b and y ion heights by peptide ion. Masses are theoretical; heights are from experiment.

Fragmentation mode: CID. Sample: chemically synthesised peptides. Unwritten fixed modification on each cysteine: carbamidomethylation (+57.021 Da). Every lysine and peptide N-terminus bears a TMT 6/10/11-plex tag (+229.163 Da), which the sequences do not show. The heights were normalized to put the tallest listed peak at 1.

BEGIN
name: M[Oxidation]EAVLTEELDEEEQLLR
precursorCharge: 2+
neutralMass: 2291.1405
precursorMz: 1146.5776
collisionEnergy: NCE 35
idx	m/z	abundance	label
1	506.248	0.17	b2
2	529.346	0.25	y4
3	577.285	0.25	b3
4	658.388	0.33	y5
5	676.354	0.33	b4
6	787.431	0.42	y6
7	789.438	0.33	b5
8	858.439	0.08	y14^2
9	890.485	0.17	b6
10	916.473	1.00	y7
11	958.478	0.17	y16^2
12	1019.528	0.17	b7
13	1031.500	0.33	y8
14	1261.655	0.17	b9
15	1273.627	0.33	y10
16	1376.682	0.50	b10
17	1402.670	0.33	y11
18	1503.717	0.50	y12
19	1505.724	0.17	b11
20	1616.801	0.58	y13
21	1634.767	0.08	b12
22	1715.870	0.25	y14
23	1763.809	0.08	b13
24	1786.907	0.25	y15
25	1915.949	0.25	y16
END

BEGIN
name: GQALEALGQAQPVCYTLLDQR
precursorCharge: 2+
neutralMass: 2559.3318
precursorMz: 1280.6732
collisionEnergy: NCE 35
idx	m/z	abundance	label
1	415.250	0.14	b2
2	418.204	0.04	y3
3	486.287	0.27	b3
4	531.289	0.06	y4
5	599.371	0.29	b4
6	632.821	0.01	y10^2
7	644.373	0.06	y5
8	728.414	0.88	b5
9	745.420	0.12	y6
10	799.451	0.77	b6
11	824.909	0.01	y14^2
12	881.451	0.02	y15^2
13	908.484	0.12	y7
14	912.535	0.73	b7
15	969.557	0.26	b8
16	1068.514	0.35	y8
17	1073.552	0.04	y19^2
18	1097.615	0.59	b9
19	1137.581	0.01	y20^2
20	1167.583	0.12	y9
21	1168.652	0.59	b10
22	1264.635	1.00	y10
23	1296.711	0.86	b11
24	1392.694	0.30	y11
25	1393.764	0.17	b12
26	1463.731	0.43	y12
27	1492.832	0.20	b13
28	1591.790	0.17	y13
29	1648.811	0.90	y14
30	1652.863	0.12	b14
31	1761.895	0.35	y15
32	1815.926	0.11	b15
33	1832.932	0.40	y16
34	1916.974	0.07	b16
35	1961.975	0.14	y17
END

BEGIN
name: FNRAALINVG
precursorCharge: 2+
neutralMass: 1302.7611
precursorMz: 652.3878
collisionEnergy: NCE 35
idx	m/z	abundance	label
1	289.151	0.06	y3
2	377.239	0.01	b1
3	395.232	0.01	b5^2
4	402.235	0.01	y4
5	451.774	0.10	b6^2
6	464.272	1.00	y9^2
7	491.282	0.15	b2
8	508.316	0.18	b7^2
9	515.319	0.05	y5
10	565.338	0.75	b8^2
11	586.356	0.08	y6
12	614.872	0.59	b9^2
13	718.420	0.03	b4
14	789.457	0.05	b5
15	813.494	0.02	y8
16	902.541	0.06	b6
17	927.537	0.02	y9
18	1015.625	0.06	b7
19	1129.668	0.05	b8
END

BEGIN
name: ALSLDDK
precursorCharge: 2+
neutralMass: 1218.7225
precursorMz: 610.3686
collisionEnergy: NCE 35
idx	m/z	abundance	label
1	301.207	0.19	b1
2	376.276	1.00	y1
3	414.291	0.06	b2
4	491.303	0.33	y2
5	501.323	0.05	b3
6	719.414	0.03	y4
7	729.434	0.26	b5
8	806.446	0.09	y5
9	844.461	0.79	b6
10	919.530	0.07	y6
END

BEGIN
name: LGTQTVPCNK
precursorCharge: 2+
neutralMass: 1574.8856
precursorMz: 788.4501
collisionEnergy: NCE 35
idx	m/z	abundance	label
1	343.254	0.04	b1
2	376.276	0.04	y1
3	400.276	0.03	b2
4	490.319	0.04	y2
5	501.323	0.05	b3
6	629.382	0.09	b4
7	650.349	0.02	y3
8	730.430	0.26	b5
9	747.402	1.00	y4
10	829.498	0.46	b6
11	846.471	0.09	y5
12	947.518	0.10	y6
13	1075.577	0.04	y7
14	1086.582	0.02	b8
15	1176.624	0.03	y8
16	1200.624	0.03	b9
17	1233.646	0.12	y9
END